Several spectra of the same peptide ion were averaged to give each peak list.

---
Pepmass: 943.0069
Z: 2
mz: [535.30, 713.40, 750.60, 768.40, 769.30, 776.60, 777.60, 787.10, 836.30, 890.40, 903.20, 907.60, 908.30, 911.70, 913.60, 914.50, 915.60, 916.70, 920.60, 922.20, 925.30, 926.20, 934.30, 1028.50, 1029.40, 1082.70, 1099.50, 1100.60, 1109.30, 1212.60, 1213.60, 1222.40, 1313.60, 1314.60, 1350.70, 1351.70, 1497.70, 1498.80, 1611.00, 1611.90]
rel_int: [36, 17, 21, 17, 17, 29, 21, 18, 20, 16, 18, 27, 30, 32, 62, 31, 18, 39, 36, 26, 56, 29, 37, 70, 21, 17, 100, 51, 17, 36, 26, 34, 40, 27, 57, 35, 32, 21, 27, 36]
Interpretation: TLVEETIADHLQFLQK
Confidence in the match: confident, 99%
Modifications: none; Molecular formula: C85H137N21O27; Intensity explained: 64%; Protein: Rho-GTPase-activating protein 8 (rga8, Q09697); Taxon: Schizosaccharomyces pombe
Peak labels:
y9	1099.50
y8	1028.50
y7	913.60
b12	1350.70
y9 iso1	1100.60
y11	1313.60
precursor-H2O++	934.30
y10	1212.60
y4	535.30
b12 iso1	1351.70
b11	1222.40
b13	1497.70
y7 iso1	914.50
y6	776.60
y11 iso1	1314.60
b14	1611.00
y10 iso1	1213.60
b13 iso1	1498.80
y8 iso1	1029.40
y14++	836.30
b7-H2O	768.40
b10	1109.30

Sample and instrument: Origin (species): Schizosaccharomyces pombe. Fragmentation mode: CID. Expect fragment mass errors of up to 0.5 m/z.